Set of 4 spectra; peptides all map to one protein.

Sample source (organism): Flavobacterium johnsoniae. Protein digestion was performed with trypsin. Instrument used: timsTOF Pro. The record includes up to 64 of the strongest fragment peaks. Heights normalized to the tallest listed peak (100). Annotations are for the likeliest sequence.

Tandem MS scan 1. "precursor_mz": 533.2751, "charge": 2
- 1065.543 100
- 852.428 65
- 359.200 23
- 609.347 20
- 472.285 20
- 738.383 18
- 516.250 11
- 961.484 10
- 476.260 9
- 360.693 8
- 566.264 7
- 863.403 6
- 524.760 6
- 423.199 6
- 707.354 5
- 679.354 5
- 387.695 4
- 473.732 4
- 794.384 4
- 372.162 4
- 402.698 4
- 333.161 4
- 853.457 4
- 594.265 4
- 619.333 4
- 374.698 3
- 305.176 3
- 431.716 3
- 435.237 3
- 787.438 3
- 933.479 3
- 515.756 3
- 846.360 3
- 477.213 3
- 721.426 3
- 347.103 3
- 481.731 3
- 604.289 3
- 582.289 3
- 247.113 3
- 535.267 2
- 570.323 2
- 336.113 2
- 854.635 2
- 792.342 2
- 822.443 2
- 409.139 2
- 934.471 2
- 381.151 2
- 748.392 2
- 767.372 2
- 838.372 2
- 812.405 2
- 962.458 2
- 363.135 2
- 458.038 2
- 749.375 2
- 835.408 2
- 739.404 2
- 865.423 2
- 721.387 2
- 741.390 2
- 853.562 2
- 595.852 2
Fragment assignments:
y3+ 359.200
y4+ 472.285
y5+ 609.347
y5++ 305.176
y6+ 738.383
y7+ 852.428
y8++ 476.260
b5+ 594.265
b6+ 707.354
b7+ 794.384
y6-H2O++ 360.693
y7-NH3+ 835.408
y8-H2O+ 933.479
y8-NH3+ 934.471
a5+ 566.264
a6+ 679.354
parent-NH3++ 524.760
parent+ 1065.543
int(NEH) 381.151
int(HISP) 435.237
Candidate: NVNEHISPR (near certain, 99%)

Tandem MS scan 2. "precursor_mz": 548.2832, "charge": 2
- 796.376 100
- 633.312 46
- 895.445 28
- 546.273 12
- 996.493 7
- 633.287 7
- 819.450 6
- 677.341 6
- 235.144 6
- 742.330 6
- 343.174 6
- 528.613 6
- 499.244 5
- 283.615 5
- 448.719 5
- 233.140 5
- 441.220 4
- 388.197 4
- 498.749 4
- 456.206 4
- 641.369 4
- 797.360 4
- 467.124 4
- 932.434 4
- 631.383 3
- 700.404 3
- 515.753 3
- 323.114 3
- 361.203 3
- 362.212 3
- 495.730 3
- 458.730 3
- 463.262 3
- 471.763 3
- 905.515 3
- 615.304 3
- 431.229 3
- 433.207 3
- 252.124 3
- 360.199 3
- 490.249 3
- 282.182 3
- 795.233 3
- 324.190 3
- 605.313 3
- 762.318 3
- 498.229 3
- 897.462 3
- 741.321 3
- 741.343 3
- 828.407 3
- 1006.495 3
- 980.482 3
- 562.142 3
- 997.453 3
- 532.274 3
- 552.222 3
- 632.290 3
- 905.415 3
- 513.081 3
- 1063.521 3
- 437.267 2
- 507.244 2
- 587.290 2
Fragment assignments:
y3+ 360.199
y4+ 546.273
y5+ 633.312
y6+ 796.376
y7+ 895.445
y8+ 996.493
y8++ 498.749
b4+ 463.262
y3-NH3+ 343.174
y5-H2O+ 615.304
b3-H2O+ 282.182
b5-H2O+ 532.274
Candidate: VTVYSWQGR (near certain, 99%)

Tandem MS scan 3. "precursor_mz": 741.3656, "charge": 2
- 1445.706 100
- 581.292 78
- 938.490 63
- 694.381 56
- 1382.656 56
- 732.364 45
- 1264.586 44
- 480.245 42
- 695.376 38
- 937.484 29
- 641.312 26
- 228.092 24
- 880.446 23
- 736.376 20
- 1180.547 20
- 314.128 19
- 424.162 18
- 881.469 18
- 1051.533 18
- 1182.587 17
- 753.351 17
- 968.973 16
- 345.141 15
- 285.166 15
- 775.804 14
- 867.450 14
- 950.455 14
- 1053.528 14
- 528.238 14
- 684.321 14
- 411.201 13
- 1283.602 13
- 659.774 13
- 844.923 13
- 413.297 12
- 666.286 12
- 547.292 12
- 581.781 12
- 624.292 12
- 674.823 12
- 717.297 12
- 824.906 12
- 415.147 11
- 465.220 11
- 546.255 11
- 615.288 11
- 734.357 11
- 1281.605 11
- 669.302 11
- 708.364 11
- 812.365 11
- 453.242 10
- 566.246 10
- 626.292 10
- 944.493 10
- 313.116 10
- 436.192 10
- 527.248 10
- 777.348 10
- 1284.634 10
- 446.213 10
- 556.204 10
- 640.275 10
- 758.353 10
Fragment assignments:
y4+ 480.245
y5+ 581.292
y6+ 694.381
y7+ 880.446
y8+ 937.484
y9+ 1051.533
y10+ 1180.547
y11+ 1281.605
y11++ 641.312
y12+ 1382.656
y10-H2O++ 581.781
y11-NH3+ 1264.586
b5-H2O+ 527.248
b5-NH3+ 528.238
parent-H2O++ 732.364
int(TEN) 345.141
Candidate: VTTENGWLTFEGK (near certain, 99%)

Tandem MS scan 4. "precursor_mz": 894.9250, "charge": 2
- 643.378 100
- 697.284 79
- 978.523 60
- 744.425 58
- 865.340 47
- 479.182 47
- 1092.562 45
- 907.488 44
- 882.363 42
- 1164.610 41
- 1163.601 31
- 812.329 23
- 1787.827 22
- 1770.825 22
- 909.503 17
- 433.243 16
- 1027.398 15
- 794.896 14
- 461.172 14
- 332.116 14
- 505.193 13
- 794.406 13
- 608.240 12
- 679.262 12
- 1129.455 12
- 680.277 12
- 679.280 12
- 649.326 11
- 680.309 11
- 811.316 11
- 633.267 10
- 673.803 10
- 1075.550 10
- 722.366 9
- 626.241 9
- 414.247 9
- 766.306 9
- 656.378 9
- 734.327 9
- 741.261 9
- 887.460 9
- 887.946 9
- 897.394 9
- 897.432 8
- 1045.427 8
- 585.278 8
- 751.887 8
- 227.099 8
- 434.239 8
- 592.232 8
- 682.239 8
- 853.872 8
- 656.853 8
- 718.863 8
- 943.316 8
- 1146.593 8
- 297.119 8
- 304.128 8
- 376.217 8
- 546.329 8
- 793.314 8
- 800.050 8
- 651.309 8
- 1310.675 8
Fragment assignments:
y3+ 376.217
y4+ 433.243
y5+ 546.329
y6+ 643.378
y7+ 744.425
y8+ 907.488
y9+ 978.523
y10+ 1092.562
y11+ 1163.601
y12+ 1310.675
b4+ 479.182
b5+ 626.241
b6+ 697.284
b7+ 811.316
b8+ 882.363
b9+ 1045.427
y10-NH3+ 1075.550
y11-NH3+ 1146.593
b4-H2O+ 461.172
b5-H2O+ 608.240
b6-H2O+ 679.280
b7-H2O+ 793.314
b8-NH3+ 865.340
b9-H2O+ 1027.398
b10-NH3+ 1129.455
y11+ isotope 1164.610
Candidate: DSFEFANAYTPLGTQK (near certain, 99%)

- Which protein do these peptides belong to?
  DUF6298 domain-containing protein (Fjoh_4090, A5FCG5).

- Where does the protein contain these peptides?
  DSFEFANAYTPLGTQK (182-197), VTVYSWQGR (280-288), NVNEHISPR (496-504), VTTENGWLTFEGK (594-606).

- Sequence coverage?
  That is 47 of 1061 residues, so 4%.